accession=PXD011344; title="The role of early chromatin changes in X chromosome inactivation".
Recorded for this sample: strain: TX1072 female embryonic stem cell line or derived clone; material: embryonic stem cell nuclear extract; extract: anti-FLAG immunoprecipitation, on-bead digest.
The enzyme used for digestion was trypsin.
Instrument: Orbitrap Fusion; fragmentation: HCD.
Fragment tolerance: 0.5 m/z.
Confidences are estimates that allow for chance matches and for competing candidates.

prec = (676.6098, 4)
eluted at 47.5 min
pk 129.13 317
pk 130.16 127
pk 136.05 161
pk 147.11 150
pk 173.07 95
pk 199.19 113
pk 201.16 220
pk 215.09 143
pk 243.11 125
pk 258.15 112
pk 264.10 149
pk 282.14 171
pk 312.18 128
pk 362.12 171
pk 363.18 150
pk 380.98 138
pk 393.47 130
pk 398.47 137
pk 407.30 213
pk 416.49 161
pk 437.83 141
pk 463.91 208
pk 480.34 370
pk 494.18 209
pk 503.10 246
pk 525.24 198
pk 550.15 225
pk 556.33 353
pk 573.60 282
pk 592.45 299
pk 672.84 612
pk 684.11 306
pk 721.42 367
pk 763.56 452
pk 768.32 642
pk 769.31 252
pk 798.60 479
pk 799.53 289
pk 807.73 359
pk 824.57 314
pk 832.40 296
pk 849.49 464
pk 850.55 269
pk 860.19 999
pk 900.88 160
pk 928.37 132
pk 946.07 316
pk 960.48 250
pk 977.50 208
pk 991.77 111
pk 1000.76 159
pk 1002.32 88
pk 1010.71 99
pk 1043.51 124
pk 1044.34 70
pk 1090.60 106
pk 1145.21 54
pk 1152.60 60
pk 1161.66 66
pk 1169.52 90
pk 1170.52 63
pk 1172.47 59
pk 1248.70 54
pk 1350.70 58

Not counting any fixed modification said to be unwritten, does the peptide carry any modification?
None to report.

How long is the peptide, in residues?
24 residues in total.

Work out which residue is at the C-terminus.
Lysine, written K.

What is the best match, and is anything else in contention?
* TRVAQKELEEAVTSALQQETEKSK 99%

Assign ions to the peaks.
129.13: y1-H2O, 147.11: y1, 258.15: b2, 407.30: b7 2+, 463.91: b8 2+, 556.33: b5, 592.45: y5, 721.42: y6, 798.60: b15-H2O 2+, 807.73: b15 2+, 824.57: b22 3+ or y15 2+, 832.40: y7-NH3, 849.49: y7, 850.55: y7 isotope, 928.37: b17 2+, 946.07: y17 2+, 960.48: y8-NH3, 977.50: y8, 1010.71: y18 2+, 1090.60: y9, 1161.66: y10, 1248.70: y11

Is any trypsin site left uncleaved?
It contains 3, located after R2, K6 and K22.